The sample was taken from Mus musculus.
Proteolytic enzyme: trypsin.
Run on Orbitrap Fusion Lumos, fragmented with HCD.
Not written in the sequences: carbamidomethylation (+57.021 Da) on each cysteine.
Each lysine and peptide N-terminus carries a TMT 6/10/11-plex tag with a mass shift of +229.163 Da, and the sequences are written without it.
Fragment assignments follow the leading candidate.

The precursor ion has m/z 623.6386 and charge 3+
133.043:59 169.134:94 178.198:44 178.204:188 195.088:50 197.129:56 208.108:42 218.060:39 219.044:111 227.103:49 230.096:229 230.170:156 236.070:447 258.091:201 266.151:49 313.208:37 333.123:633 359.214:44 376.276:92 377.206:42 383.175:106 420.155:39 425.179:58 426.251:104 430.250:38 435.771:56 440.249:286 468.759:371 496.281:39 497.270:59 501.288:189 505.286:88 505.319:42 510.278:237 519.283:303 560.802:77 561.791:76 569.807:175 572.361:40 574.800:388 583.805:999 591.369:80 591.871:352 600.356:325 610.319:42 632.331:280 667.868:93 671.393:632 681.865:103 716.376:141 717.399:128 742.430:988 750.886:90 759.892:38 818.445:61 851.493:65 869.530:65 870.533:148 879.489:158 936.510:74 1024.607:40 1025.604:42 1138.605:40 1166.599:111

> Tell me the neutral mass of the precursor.
M = (m/z − 1.00728) × 3 = 1867.894 Da.

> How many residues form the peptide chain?
A total of 17 residues.

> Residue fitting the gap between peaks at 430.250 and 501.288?
Observed 71.038, residue mass 71.037, matched to alanine (A).

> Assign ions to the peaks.
mz,ion
133.043,imm. C(cam)
169.134,internal PV-CO
195.088,internal HG
197.129,internal PV
218.060,y2-H2O
227.103,internal EP
230.096,internal PC-CO
230.170,tag ion
236.070,y2
258.091,internal PC
333.123,y3
359.214,b1
420.155,y4
425.179,internal HGTE
430.250,b2
440.249,b7++
468.759,b8++
501.288,b3
510.278,b9-H2O++
519.283,b9++
572.361,a4
574.800,b10-H2O++
583.805,b10++
600.356,b4
632.331,b11++
671.393,b5
681.865,b12++
716.376,b13-H2O++
742.430,b6
759.892,b14-H2O++
851.493,a7
879.489,b7
936.510,b8
1138.605,a10
1166.599,b10

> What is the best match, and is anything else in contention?
EAAVAAHGTEPVSSPCG, very high, 99%

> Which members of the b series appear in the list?
b1, b2, b3, b4, b5, b6, b7, b8, b9, b10, b11 and b12.

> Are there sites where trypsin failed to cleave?
None were missed.